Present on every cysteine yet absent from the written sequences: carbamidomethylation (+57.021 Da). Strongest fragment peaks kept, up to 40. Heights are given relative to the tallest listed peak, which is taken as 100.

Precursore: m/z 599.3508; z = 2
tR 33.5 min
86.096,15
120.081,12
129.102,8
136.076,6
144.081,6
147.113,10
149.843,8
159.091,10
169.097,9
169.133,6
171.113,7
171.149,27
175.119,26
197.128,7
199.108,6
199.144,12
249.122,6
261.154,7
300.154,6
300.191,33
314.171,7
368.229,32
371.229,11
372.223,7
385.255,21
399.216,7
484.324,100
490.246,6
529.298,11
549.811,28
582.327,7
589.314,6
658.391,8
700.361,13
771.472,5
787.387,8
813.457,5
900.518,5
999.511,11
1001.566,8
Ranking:
1) VPTELGQVINK [90%]
PTMs: none
Mass error: +8.8 ppm
Explained intensity: 20%
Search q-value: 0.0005
Source protein: Aldose 1-epimerase (PSYICH_LOCUS1922, A0A9P0CJ94)
Protein's organism: Psylliodes chrysocephalus
Neutral mass: 1196.687 Da
Order taken from the database: G6-I9
Assignments: imm. L/I at 86.10, y1-18 at 129.10, y1 at 147.11, a2 at 169.13, b2 at 197.13, y2 at 261.15, y10(2+) at 549.81, y6 at 658.39, y7 at 771.47, y8 at 900.52, y9 at 1001.57

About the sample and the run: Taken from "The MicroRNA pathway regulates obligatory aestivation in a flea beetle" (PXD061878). The sample material stems from Psylliodes chrysocephalus. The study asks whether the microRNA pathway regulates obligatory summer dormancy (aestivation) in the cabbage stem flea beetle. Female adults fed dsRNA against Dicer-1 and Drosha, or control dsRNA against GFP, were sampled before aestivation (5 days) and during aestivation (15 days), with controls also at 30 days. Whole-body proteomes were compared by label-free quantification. Sample conditions: material: whole body, adult females (pool of 4). Protease used: trypsin. Data were collected with HCD fragmentation on Q Exactive.